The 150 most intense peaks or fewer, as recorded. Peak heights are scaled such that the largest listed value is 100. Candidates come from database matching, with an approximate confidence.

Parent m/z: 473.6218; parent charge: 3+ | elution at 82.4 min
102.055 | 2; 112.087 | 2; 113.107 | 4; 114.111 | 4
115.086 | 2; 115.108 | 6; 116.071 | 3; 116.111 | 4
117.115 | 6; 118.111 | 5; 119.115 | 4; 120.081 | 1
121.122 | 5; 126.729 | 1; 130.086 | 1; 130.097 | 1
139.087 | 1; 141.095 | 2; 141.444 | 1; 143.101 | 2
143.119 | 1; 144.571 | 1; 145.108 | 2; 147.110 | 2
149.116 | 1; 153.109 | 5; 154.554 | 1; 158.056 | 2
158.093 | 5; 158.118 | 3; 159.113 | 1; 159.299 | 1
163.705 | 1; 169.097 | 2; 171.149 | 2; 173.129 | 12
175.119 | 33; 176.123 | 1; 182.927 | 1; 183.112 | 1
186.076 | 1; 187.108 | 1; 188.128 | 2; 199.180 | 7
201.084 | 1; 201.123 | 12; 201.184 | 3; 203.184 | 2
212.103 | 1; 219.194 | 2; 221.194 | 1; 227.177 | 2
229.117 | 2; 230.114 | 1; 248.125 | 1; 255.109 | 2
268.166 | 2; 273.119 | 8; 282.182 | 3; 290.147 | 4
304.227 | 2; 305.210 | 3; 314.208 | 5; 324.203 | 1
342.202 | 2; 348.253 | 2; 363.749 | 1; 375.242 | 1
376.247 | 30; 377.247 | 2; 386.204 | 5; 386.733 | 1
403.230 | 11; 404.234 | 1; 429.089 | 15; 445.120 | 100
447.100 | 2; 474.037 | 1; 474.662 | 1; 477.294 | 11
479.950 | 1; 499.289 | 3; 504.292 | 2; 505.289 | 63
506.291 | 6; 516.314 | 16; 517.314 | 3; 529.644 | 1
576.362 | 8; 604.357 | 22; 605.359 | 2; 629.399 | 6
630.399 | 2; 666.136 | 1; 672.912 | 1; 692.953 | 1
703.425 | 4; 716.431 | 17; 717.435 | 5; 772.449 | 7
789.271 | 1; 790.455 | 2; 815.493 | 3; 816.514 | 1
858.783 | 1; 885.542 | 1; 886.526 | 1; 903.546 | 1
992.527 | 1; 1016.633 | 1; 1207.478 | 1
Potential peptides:
  [iTRAQ8plex]-AEVVSLLLDR | 0.99
Chemical formula: C56[13C]7H111N16[15N]O19
Error: -0.8 ppm
Cleavages seen: 9 of 9
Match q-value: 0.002
Neutral mass: 1417.844 Da
Order taken from the database: none
What each peak is:
imm E 102.055
imm R-NH3 112.087
reporter 113.107
reporter 114.111
reporter 115.108
reporter 116.111
reporter 117.115
reporter 118.111
reporter 119.115
reporter 121.122
y(1)-NH3 158.093
int(VS-CO) 159.113
int(VS-H2O) 169.097
int(SL-CO) 173.129
y(1) 175.119
y(1) iso1 176.123
int(SL-H2O) 183.112
int(VS) 187.108
int(LL-CO) 199.180
int(SL) 201.123
int(LL) 227.177
int(EV) 229.117
y(2)-NH3 273.119
y(2) 290.147
whole tag 305.210
int(SLL) 314.208
int(LLD) 342.202
a(1) 348.253
b(1) 376.247
b(1) iso1 377.247
y(3)-NH3 386.204
y(3) 403.230
y(3) iso1 404.234
a(2) 477.294
y(4)-NH3 499.289
b(2) 505.289
b(2) iso1 506.291
y(4) 516.314
y(4) iso1 517.314
a(3) 576.362
b(3) 604.357
b(3) iso1 605.359
y(5) 629.399
y(5) iso1 630.399
b(4) 703.425
y(6) 716.431
y(6) iso1 717.435
b(5)-H2O 772.449
b(5) 790.455
y(7) 815.493
b(6)-H2O 885.542
b(6) 903.546
b(7) 1016.633

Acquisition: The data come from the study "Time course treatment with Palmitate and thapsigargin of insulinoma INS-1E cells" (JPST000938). In terms of species, the sample is from Rattus rattus. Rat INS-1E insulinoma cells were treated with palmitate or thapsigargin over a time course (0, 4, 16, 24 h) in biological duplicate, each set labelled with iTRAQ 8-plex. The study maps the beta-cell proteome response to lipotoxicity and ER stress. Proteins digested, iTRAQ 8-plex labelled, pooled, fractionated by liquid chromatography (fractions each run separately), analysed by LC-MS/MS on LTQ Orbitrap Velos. The sample: material: INS-1E insulinoma cells; strain: INS-1E. Digest: trypsin. The spectra come from LTQ Orbitrap Velos, and fragmentation was by HCD.